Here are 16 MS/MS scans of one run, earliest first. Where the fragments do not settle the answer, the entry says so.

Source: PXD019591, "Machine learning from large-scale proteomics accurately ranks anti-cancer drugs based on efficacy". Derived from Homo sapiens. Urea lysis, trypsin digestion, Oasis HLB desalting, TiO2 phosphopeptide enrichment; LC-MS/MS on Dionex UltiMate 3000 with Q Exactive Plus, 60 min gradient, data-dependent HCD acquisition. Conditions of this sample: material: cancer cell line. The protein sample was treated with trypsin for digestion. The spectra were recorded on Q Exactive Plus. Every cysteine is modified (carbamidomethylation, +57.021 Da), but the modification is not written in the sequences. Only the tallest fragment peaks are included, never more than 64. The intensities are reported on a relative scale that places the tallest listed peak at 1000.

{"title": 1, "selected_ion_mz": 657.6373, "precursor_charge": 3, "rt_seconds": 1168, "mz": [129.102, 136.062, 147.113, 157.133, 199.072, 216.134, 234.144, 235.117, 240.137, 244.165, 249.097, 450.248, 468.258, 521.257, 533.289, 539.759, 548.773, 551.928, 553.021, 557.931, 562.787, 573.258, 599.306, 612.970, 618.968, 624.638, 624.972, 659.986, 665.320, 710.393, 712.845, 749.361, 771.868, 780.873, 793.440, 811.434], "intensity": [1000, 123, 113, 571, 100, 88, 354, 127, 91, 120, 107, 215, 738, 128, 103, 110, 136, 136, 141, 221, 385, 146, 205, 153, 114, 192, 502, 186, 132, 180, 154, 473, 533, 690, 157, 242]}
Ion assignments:
  129.10 y1-H2O
  468.26 y4
  780.87 y14-H3PO4²⁺
  157.13 a2
  624.97 p-H3PO4³⁺
  749.36 b7-H3PO4
  562.79 y10²⁺
  234.14 y2
  811.43 y7
  450.25 b4
  710.39 y6
  793.44 y7-H2O
  235.12 int PH
  147.11 y1
  533.29 b5-H2O
  216.13 y2-H2O
Shortlist: {"ALQHTES[Phospho]PSETNKPHSK": 0.90, "ALQHT[Phospho]ESPSETNKPHSK": 0.10}
Elemental formula: C79H128N25O32P

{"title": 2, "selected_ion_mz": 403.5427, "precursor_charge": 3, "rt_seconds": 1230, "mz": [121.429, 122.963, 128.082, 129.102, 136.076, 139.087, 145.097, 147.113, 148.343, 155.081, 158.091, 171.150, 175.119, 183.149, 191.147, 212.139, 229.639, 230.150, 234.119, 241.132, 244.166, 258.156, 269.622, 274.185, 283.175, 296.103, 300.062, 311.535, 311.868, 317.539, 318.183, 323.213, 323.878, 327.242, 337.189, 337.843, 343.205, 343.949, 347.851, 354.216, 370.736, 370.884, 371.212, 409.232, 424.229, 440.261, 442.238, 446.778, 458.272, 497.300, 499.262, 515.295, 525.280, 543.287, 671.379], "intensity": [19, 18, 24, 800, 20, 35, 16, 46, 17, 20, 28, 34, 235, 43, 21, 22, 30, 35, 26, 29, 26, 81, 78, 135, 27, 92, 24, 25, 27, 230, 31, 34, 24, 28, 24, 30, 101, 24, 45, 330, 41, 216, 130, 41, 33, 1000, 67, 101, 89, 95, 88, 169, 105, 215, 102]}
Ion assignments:
  440.26 y4-H3PO4
  175.12 y1
  370.88 p-H3PO4³⁺
  543.29 b5
  515.30 a5
  274.19 y2
  525.28 b5-H2O
  671.38 b6
  343.21 y3-H3PO4
  258.16 b2
  269.62 y4²⁺
  442.24 b4
  230.15 int TK
  424.23 b4-H2O
  241.13 b2-NH3
  158.09 y1-NH3
  212.14 int TK-H2O
Shortlist: {"RTPSTKPS[Phospho]VR": 0.99}
Elemental formula: C47H86N17O18P

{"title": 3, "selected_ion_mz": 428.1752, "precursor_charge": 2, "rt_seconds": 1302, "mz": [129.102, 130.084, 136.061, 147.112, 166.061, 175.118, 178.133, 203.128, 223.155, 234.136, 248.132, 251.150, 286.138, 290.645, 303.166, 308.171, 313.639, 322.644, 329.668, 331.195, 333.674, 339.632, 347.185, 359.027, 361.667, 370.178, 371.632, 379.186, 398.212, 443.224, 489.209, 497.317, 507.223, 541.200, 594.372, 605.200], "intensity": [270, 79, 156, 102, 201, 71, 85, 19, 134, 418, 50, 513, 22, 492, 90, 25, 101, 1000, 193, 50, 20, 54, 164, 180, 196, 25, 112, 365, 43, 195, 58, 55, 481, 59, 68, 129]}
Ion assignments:
  322.64 y6-H3PO4²⁺
  251.15 b2
  507.22 y5-H3PO4
  379.19 p-H3PO4²⁺
  129.10 y1-H2O
  223.16 a2
  605.20 y5
  371.63 y6²⁺
  147.11 y1
  303.17 y3-H3PO4
  130.08 y1-NH3
  541.20 y5-CH4SO
  339.63 y6-CH4SO²⁺
  308.17 b3
Shortlist: {"LHGM[Oxidation]SS[Phospho]K": 0.55, "LHGM[Oxidation]S[Phospho]SK": 0.40}

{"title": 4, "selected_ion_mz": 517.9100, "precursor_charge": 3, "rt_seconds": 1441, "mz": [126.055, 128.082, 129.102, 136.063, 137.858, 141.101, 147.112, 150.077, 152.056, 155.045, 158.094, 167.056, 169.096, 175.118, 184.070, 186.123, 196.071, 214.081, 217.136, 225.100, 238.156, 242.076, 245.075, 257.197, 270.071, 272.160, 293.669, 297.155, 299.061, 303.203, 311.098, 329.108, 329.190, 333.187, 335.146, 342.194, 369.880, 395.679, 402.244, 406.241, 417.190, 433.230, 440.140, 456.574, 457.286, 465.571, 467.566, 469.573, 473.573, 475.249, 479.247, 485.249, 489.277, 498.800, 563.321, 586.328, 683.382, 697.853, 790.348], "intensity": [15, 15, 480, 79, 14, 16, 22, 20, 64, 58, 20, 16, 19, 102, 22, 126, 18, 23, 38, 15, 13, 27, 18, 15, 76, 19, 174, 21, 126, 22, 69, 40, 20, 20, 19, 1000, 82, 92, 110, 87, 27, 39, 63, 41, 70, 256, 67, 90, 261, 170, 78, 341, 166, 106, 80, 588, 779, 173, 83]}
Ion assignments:
  342.19 y7²⁺
  683.38 y7
  586.33 y6
  485.25 p-H3PO4³⁺
  293.67 y6²⁺
  489.28 y5
  186.12 int GK
  402.24 y4
  498.80 y10²⁺
  175.12 y1
  406.24 y8²⁺
  563.32 y11²⁺
  329.11 b4-H3PO4
  433.23 y13³⁺
  214.08 b3-H3PO4
  333.19 y7-H2O²⁺
  158.09 y1-NH3
  245.08 int DE
  257.20 int KK
Shortlist: {"S[Phospho]SGDEGKKPPSGIGR": 0.55, "SS[Phospho]GDEGKKPPSGIGR": 0.45}

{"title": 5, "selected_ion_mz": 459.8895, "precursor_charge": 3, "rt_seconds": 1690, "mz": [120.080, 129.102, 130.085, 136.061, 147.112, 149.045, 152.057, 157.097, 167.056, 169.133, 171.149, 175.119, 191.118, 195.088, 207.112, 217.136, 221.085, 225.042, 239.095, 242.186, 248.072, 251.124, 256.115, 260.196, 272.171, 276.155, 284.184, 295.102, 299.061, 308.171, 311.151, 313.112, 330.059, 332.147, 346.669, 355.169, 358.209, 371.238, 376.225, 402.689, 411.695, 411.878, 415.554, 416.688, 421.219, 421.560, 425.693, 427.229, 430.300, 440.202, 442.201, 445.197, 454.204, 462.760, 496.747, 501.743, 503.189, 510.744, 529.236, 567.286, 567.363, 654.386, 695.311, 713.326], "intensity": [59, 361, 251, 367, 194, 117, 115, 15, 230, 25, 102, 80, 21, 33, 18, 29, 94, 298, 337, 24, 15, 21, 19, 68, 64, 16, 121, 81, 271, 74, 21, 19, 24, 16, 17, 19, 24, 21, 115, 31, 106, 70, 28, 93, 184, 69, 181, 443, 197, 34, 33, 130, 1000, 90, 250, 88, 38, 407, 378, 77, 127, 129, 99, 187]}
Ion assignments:
  454.20 b9-H3PO4²⁺
  427.23 p-H3PO4³⁺
  510.74 b10-H3PO4²⁺
  529.24 b5-H3PO4
  129.10 y1-H2O
  130.09 y1-NH3
  430.30 y4
  147.11 y1
  713.33 b7-H3PO4
  425.69 b8-H3PO4²⁺
  654.39 y6
  567.36 y5
  284.18 y5²⁺
  376.23 y7²⁺
  567.29 b11-H3PO4²⁺
  308.17 int HGL
  260.20 y2
  503.19 b9²⁺
  442.20 b4-H3PO4
  195.09 int HG
  242.19 y2-H2O
  355.17 b3-H3PO4
Shortlist: {"S[Phospho]RESSPSHGLLK": 0.50, "SRESS[Phospho]PSHGLLK": 0.35, "SRES[Phospho]SPSHGLLK": 0.15}

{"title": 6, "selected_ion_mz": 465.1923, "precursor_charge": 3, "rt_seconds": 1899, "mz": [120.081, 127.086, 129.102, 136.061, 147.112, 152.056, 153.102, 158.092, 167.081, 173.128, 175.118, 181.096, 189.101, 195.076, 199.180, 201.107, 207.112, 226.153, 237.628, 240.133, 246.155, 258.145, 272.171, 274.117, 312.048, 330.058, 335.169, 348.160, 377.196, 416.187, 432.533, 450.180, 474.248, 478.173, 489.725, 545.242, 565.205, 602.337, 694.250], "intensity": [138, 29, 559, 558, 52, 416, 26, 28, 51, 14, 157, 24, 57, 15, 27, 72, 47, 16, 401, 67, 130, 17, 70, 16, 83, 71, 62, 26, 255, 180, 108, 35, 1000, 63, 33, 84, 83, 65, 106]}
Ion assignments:
  474.25 y4
  237.63 y4²⁺
  377.20 y3
  175.12 y1
  120.08 imm(F)
  246.16 y2
  432.53 p-H3PO4³⁺
  694.25 b6-H3PO4
  565.21 b5-H3PO4
  240.13 int EK-H2O
  602.34 y5
  478.17 b4-H3PO4
  189.10 y3²⁺
  489.73 y8²⁺
  158.09 y1-NH3
  258.15 int EK
  226.15 int KP
Shortlist: {"S[Phospho]FTCSEKPMAR": 0.75, "SFT[Phospho]CSEKPMAR": 0.25}

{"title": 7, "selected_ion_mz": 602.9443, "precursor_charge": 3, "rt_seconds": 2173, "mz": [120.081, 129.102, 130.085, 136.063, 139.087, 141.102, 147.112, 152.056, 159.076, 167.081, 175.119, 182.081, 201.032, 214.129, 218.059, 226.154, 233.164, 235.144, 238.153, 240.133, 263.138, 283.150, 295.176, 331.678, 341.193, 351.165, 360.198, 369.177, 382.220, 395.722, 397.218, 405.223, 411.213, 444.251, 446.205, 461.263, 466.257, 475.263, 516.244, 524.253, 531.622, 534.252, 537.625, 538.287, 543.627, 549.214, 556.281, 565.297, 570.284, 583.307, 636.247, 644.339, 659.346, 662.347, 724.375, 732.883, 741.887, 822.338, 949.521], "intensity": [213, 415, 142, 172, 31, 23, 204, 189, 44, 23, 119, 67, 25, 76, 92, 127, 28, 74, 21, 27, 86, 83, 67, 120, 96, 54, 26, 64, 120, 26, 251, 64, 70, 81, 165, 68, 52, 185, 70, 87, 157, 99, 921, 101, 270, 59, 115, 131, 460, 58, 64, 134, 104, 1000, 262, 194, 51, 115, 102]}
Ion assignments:
  662.35 y6
  570.28 p-H3PO4³⁺
  129.10 y1-H2O
  120.08 imm(F)
  147.11 y1
  130.09 y1-NH3
  644.34 y6-H2O
  565.30 y5
  382.22 b4-H3PO4
  331.68 y6²⁺
  556.28 b6-H3PO4
  524.25 b10-H3PO4²⁺
  283.15 y5²⁺
  444.25 y8²⁺
  214.13 b2
  516.24 int PPSSF
  636.25 b6-H2O
  369.18 int PPSS
  549.21 b5-H2O
  395.72 y7²⁺
Shortlist: {"RGS[Phospho]VSSVS[Phospho]PKPPSSFK": 0.85, "something else": 0.15}
Elemental formula: C72H121N21O29P2

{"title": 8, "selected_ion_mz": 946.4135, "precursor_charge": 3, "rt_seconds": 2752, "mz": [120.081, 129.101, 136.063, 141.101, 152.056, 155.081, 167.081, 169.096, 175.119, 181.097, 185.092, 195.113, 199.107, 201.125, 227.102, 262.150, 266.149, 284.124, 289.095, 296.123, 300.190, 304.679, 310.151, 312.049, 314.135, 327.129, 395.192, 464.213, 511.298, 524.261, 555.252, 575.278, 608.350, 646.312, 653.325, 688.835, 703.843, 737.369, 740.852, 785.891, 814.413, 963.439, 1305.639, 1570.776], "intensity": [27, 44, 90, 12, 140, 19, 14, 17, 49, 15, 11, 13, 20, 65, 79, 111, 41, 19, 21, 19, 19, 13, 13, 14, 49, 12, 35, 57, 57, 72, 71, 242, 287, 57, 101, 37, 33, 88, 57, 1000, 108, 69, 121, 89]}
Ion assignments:
  575.28 y5
  262.15 y2
  814.41 y8
  963.44 y21-H3PO4²⁺
  201.13 b2
  740.85 y16-H3PO4²⁺
  646.31 y6
  175.12 y1
  314.14 int PTD
  284.12 int PDA
  300.19 b3
  296.12 int PTD-H2O
Shortlist: {"SIVECQPDASATPGVGTADS[Phospho]PAAPTDSR": 0.85, "something else": 0.15}
Elemental formula: C112H182N33O49PS

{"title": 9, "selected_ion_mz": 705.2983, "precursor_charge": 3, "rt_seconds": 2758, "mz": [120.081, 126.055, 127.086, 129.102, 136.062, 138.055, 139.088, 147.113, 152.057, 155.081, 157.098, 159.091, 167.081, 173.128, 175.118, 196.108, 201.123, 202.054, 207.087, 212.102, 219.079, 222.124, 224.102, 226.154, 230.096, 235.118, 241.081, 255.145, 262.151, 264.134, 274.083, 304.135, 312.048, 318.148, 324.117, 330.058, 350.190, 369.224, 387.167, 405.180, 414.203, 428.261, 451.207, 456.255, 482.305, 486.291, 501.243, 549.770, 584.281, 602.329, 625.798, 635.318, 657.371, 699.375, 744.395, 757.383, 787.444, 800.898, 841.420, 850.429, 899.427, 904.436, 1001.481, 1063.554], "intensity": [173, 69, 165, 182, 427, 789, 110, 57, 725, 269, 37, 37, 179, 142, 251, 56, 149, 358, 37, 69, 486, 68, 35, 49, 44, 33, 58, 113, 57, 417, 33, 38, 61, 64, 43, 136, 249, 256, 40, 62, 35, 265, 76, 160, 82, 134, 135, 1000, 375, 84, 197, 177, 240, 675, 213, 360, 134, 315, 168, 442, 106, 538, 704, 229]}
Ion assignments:
  699.38 y7
  219.08 b2
  155.08 b2-CH4SO
  428.26 y4
  175.12 y1
  350.19 y7²⁺
  1063.55 y11-H3PO4
  120.08 imm(F)
  899.43 y17-H3PO4²⁺
  602.33 y6
  318.15 b3
  405.18 b4
  387.17 b4-H2O
Shortlist: {"AM[Oxidation]VSPFHS[Phospho]PPST[Phospho]PSSPGVR": 0.45, "AM[Oxidation]VSPFHS[Phospho]PPS[Phospho]TPSSPGVR": 0.35, "something else": 0.20}

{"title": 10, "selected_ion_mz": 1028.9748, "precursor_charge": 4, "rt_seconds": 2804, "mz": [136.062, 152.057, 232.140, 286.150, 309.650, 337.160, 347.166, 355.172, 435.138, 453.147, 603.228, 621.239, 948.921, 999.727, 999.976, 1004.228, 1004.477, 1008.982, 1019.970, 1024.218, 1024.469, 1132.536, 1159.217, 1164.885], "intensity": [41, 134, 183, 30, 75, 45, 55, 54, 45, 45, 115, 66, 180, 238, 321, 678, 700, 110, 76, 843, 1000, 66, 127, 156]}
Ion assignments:
  1024.47 p-H2O⁴⁺
  1004.48 p-H3PO4⁴⁺
  232.14 y2
  948.92 y19²⁺
  1164.89 y35³⁺
  603.23 b5-H2O
  309.65 y5²⁺
  621.24 b5
  1132.54 y34³⁺
  347.17 y3
  355.17 b3-H3PO4
  453.15 b3
  435.14 b3-H2O
  286.15 b2
Shortlist: {"ERS[Phospho]PAPPPPAVFPAARPEPGDGLSSPAGGSYETGDRDDGR": 0.60, "something else": 0.40}

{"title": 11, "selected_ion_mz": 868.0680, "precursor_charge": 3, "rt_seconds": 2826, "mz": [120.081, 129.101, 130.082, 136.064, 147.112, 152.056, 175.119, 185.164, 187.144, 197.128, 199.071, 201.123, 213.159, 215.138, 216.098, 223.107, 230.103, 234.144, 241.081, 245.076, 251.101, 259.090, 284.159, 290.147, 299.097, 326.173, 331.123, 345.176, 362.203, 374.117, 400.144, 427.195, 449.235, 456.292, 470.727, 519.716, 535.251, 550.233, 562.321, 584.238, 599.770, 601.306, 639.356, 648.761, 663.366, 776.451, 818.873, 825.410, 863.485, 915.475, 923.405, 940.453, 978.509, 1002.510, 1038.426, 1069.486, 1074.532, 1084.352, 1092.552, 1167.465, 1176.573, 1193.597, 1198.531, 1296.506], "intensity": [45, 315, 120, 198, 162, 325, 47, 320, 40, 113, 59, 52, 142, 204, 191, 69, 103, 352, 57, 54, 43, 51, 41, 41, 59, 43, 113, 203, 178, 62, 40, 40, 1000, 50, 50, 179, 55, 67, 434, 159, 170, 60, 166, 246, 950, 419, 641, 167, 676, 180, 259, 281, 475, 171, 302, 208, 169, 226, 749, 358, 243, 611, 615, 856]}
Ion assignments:
  449.24 y4
  663.37 y6
  1296.51 b11
  1092.55 y10
  863.49 y8
  1198.53 b11-H3PO4
  1193.60 y11
  978.51 y9
  562.32 y5
  776.45 y7
  1167.47 b10
  234.14 y2
  185.16 a2
  129.10 y1-H2O
  1038.43 b9
  940.45 b9-H3PO4
  923.41 b8
  648.76 b11²⁺
  1176.57 y11-NH3
  1069.49 b10-H3PO4
  215.14 int LT
  345.18 y3-NH3
  216.10 int TN
  519.72 b9²⁺
  362.20 y3
  599.77 b11-H3PO4²⁺
  1074.53 y10-H2O
  639.36 b6-H3PO4
  147.11 y1
  584.24 b10²⁺
  213.16 b2
  197.13 int LT-H2O
  331.12 int TND
  374.12 int DEE
  241.08 int EE-H2O
  535.25 b10-H3PO4²⁺
  245.08 int DE
  201.12 int LS
  259.09 int EE
  456.29 b4
  470.73 b9-H3PO4²⁺
  187.14 int LT-CO
Shortlist: {"VLSRNS[Phospho]ADDEELTNDSLTLSQSK": 0.85, "VLS[Phospho]RNSADDEELTNDSLTLSQSK": 0.15}
Elemental formula: C102H173N30O47P

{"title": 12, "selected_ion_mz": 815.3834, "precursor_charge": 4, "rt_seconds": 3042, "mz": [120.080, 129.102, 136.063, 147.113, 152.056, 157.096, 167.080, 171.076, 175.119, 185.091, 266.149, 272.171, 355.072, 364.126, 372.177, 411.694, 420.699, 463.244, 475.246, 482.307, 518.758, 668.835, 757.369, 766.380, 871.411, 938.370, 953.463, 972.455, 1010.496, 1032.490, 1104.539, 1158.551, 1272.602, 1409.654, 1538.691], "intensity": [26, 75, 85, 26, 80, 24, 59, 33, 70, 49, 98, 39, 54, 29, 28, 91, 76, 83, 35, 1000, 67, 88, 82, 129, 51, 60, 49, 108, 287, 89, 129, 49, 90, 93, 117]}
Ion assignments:
  482.31 y4
  1010.50 y18²⁺
  1104.54 y20²⁺
  972.46 y8
  266.15 b3-H3PO4
  1409.65 y12
  1272.60 y11
  757.37 y6
  420.70 b8-H3PO4²⁺
  175.12 y1
  938.37 b8
  167.08 b2-H3PO4
  871.41 y7
  1158.55 y10
  185.09 int SP
  364.13 b3
  157.10 int SP-CO
Shortlist: {"S[Phospho]PVKPM[Oxidation]DSITSPSIAELHNSVTNCDPPLR": 0.90}
Elemental formula: C134H221N38O50PS2

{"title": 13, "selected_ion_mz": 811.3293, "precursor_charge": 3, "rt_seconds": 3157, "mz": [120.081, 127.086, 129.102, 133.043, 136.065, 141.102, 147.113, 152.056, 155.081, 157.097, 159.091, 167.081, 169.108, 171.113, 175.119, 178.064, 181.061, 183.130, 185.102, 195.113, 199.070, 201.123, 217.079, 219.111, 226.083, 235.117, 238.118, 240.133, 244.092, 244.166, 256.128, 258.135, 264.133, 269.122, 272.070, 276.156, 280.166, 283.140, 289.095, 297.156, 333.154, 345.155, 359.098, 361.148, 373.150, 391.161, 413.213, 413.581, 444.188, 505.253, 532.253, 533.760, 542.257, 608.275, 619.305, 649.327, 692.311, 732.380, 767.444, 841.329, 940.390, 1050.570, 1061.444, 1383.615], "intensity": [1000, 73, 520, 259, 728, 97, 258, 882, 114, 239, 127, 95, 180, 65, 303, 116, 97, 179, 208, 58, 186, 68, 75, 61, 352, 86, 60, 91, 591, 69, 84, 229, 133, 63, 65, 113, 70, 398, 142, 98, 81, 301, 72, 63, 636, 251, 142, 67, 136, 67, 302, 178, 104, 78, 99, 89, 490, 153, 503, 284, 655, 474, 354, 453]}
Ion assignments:
  120.08 imm(F)
  940.39 y8-H3PO4
  373.15 b3-H2O
  244.09 b2
  129.10 y1-H2O
  692.31 y12-H3PO4²⁺
  1383.62 y12-H3PO4
  226.08 b2-H2O
  841.33 y7-H3PO4
  133.04 imm(C(cam))
  147.11 y1
  391.16 b3
  413.21 y3
  444.19 b4-H2O
  276.16 y2
  542.26 y4
  256.13 int SPA
  333.15 int NFA
  238.12 int SPA-H2O
Shortlist: {"ENFALECSPAFQVS[Phospho]DDEHEK": 0.99}
Elemental formula: C100H147N26O41PS

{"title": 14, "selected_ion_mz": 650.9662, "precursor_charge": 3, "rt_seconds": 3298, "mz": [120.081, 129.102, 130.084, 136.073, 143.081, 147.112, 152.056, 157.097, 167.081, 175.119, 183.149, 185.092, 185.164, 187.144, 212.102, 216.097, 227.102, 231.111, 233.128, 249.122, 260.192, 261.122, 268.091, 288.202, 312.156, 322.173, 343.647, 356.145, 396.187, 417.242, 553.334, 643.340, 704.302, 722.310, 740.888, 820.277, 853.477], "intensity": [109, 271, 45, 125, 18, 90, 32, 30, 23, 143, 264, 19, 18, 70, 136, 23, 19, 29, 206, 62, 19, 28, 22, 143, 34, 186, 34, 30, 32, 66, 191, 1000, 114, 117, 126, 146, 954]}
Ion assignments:
  643.34 y5
  853.48 y7
  233.13 int PY-CO
  322.17 y5²⁺
  175.12 y1
  288.20 y2
  212.10 b2
  136.07 imm(Y)
  417.24 y3
  396.19 b4
  356.15 int PEE
  157.10 int PS-CO
  261.12 int PY
  167.08 int PS-H2O
  227.10 int PE
  185.09 int PS
Shortlist: {"PNPSSTSS[Phospho]PYPLPEEIR": 0.50, "PNPSSTS[Phospho]SPYPLPEEIR": 0.15, "PNPSS[Phospho]TSSPYPLPEEIR": 0.15, "PNPSST[Phospho]SSPYPLPEEIR": 0.05, "something else": 0.15}

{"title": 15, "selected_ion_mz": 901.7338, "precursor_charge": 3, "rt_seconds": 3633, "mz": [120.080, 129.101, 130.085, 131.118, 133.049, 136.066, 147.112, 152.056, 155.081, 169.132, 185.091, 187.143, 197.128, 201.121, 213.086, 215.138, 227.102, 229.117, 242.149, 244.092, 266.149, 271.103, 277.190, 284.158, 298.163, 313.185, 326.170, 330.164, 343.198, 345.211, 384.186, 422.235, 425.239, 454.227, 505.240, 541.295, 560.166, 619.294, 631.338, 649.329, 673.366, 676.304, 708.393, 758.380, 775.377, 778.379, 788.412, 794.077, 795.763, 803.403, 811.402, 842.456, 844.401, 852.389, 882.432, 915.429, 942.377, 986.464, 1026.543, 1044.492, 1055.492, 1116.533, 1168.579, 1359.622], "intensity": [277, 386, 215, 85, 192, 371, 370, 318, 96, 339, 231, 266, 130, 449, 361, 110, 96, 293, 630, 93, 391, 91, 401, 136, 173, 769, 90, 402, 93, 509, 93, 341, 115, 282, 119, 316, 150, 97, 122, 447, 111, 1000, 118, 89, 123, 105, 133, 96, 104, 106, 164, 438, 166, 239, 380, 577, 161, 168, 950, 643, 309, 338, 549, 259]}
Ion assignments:
  676.30 y6
  313.19 b3
  242.15 b2
  915.43 y9-H3PO4
  345.21 y3
  129.10 y1-H2O
  147.11 y1
  454.23 int PDLQ
  130.09 y1-NH3
  986.46 y10-H3PO4
  844.40 y8-H3PO4
  942.38 y8
  775.38 y7
  505.24 y4
  343.20 int LQT
  326.17 int PDL
Shortlist: {"IQALQTACPDLQLS[Phospho]AAS[Phospho]VGNCPTK": 0.90}
Elemental formula: C106H181N31O43P2S2

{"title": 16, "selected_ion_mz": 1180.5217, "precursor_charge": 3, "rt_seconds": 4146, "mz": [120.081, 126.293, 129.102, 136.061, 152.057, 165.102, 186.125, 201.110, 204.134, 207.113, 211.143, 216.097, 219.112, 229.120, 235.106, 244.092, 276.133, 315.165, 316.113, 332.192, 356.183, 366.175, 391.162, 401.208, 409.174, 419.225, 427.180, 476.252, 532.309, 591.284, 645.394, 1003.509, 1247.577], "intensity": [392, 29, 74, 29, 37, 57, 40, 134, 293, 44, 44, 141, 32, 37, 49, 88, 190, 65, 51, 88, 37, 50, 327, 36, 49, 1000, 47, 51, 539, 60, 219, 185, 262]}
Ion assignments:
  419.23 y4
  532.31 y5
  120.08 imm(F)
  391.16 b3
  204.13 y2
  1247.58 y11
  645.39 y6
  276.13 b2
  1003.51 y9
  216.10 int SQ
  201.11 y4-H2O²⁺
  332.19 y3
  244.09 int QD
  129.10 y1-H2O
  315.17 y3-NH3
  591.28 b5
  476.25 int QLSF
  316.11 int AED
  235.11 int SF
  207.11 int SF-CO
  186.13 y2-H2O
  229.12 int DL
  219.11 int FA
Shortlist: {"FQDLSEGSSISQLSFAEDIS[Phospho]ADEDDQILSQGK": 0.20, "FQDLSEGSS[Phospho]ISQLSFAEDISADEDDQILSQGK": 0.15, "FQDLSEGS[Phospho]SISQLSFAEDISADEDDQILSQGK": 0.15, "FQDLSEGSSIS[Phospho]QLSFAEDISADEDDQILSQGK": 0.15, "something else": 0.35}